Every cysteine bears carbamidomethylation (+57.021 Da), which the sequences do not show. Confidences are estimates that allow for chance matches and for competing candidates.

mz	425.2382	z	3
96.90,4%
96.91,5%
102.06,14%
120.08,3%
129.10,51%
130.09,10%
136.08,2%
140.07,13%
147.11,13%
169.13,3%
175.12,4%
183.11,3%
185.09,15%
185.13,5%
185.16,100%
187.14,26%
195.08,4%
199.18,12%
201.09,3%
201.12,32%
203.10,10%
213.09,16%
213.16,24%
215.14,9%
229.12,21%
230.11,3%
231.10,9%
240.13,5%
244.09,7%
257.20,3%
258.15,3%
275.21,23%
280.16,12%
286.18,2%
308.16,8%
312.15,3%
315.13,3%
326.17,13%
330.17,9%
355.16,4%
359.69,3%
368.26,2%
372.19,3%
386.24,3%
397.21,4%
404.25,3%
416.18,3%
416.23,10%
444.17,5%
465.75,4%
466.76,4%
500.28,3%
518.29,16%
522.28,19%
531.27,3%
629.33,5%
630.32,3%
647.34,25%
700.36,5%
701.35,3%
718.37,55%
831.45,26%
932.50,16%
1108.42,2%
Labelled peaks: none
What it could be: unidentified
Measured neutral mass: 1272.693 Da

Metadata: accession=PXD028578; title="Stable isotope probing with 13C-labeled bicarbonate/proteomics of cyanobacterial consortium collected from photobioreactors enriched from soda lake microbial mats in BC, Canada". Sample conditions: organism: cyanobacterial consortium (Candidatus Phormidium alkaliphilum with heterotrophic bacteria); material: cell pellet; treatment: 13C-bicarbonate (2% 13C); setting: stirred photobioreactor, 16:8 h light:dark. Proteolytic enzyme: trypsin. Acquisition: HCD on Q Exactive.